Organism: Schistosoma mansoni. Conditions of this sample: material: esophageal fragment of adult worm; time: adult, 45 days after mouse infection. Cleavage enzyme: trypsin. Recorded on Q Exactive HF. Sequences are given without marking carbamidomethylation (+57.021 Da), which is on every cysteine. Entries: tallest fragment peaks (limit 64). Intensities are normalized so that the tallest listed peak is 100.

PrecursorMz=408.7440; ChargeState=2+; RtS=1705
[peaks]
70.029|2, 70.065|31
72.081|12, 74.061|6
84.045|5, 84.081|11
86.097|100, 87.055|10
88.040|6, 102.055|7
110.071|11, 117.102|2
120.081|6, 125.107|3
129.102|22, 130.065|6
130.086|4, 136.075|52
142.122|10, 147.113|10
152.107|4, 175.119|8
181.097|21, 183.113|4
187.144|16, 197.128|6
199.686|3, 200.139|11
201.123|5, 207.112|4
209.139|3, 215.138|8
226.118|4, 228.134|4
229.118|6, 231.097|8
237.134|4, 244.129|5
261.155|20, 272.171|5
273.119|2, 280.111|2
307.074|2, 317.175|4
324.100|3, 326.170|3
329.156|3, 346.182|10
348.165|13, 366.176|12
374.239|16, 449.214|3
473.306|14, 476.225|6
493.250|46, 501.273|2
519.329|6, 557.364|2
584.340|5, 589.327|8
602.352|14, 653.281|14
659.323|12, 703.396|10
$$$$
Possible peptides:
1) LTEVLNK (0.99)
Modified residues: none
Monoisotopic mass: 815.4753 Da
Mass error: -2.2 ppm
Intensity explained: 45%
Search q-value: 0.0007
Precursor neutral mass: 815.473 Da
Peak assignments:
mz,ion
72.081,imm V
74.061,imm T
84.045,imm E-H2O
84.081,imm K-NH3
86.097,imm L/I
87.055,imm N
102.055,imm E
129.102,y1-H2O
130.086,y1-NH3
147.113,y1
187.144,a2
197.128,b2-H2O
215.138,b2
244.129,y2-NH3
261.155,y2
326.170,b3-H2O
374.239,y3
473.306,y4
584.340,y5-H2O
602.352,y5
703.396,y6